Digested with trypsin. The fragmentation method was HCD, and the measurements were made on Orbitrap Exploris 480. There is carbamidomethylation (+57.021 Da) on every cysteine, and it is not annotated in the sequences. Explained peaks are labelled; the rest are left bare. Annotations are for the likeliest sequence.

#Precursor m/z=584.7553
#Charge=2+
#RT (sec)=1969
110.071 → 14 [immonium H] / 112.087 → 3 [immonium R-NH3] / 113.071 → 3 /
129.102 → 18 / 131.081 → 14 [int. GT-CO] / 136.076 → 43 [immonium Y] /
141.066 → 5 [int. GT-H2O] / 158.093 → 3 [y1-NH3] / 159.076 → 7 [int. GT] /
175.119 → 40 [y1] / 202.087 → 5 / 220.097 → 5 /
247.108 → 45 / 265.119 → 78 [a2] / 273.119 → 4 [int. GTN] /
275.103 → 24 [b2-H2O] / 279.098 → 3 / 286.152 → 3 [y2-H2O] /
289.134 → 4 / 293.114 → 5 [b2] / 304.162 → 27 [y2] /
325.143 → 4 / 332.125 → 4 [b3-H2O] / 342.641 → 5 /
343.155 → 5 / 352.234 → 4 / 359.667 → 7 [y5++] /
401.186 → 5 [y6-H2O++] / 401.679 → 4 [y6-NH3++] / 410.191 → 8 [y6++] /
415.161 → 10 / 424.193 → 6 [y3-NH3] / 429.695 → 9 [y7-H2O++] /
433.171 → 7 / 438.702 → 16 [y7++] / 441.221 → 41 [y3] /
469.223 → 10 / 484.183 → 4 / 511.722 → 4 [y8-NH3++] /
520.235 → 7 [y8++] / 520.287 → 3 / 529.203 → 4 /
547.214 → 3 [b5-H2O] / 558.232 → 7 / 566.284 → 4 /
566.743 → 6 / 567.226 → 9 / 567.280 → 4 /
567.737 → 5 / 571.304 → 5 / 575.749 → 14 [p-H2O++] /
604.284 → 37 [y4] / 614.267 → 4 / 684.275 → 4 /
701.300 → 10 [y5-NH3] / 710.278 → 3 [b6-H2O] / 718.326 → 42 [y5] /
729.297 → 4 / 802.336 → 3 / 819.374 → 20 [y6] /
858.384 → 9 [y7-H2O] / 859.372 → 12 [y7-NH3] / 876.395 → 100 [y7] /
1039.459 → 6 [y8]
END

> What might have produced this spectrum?
EYGTNYHER
P(correct): 99%

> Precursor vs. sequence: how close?
Calculation gives m/z 584.7545, hence an error of +1.3 ppm.

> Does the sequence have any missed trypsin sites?
Zero.

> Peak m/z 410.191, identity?
The m/z 410.191 peak is y6++, meaning the last 6 residues (TNYHER), charge 2+.